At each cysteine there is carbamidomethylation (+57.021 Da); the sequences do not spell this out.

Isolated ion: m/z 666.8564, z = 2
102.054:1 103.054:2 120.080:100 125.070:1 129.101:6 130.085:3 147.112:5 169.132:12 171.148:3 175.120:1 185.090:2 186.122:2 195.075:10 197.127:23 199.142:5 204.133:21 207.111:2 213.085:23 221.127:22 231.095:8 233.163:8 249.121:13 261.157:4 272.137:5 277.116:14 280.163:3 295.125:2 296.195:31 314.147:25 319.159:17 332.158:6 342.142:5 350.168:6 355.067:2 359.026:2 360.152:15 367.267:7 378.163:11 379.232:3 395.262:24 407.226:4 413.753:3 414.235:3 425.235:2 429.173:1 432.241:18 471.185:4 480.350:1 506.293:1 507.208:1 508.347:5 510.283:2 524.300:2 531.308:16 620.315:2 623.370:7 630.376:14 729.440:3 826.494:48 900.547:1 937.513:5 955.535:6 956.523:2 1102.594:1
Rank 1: [Acetyl]-STFEPVVVIDGK, 0.99
PTMs: acetylation on the N-terminus | Chemical formula: C61H97N13O20 | Calculated mass: 1331.6973 Da | Error: +0.7 ppm | Source protein: Ribosomal 60S subunit protein L16A (DASC09_026570, A0AAV5QLA8) | Measured neutral mass: 1331.698 Da | Residues whose order the peaks leave open: S1-T2
Peaks accounted for:
102.05: a1
120.08: immonium F
129.10: y1-H2O
130.09: y1-NH3
147.11: y1
169.13: int(PV-CO)
171.15: int(VV-CO)
186.12: y2-H2O
197.13: int(PV)
199.14: int(VV)
204.13: y2
213.09: b2-H2O
221.13: int(TF-CO)
231.10: b2
249.12: int(TF)
277.12: int(FE)
296.20: int(PVV)
319.16: y3
350.17: a3
360.15: b3-H2O
378.16: b3
395.26: int(PVVV)
413.75: y8^2
414.24: y4-H2O
425.24: int(EPVV)
432.24: y4
507.21: b4
508.35: int(PVVVI)
531.31: y5
623.37: int(PVVVID)
630.38: y6
729.44: y7
826.49: y8
937.51: y9-H2O
955.54: y9
1102.59: y10

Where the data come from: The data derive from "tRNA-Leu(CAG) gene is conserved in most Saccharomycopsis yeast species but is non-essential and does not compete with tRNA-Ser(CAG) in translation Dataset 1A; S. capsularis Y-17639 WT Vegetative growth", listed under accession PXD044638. This one is from Saccharomycopsis capsularis. Recorded for this sample: strain: NRRL Y-17639; genotype: wild type; material: cells; medium: YPD agar; time: vegetative growth, 3 days. The protein sample was treated with trypsin for digestion. Which instrument? Q Exactive. Fragment m/z values are singly charged equivalents where a charge could be assigned, and as recorded otherwise.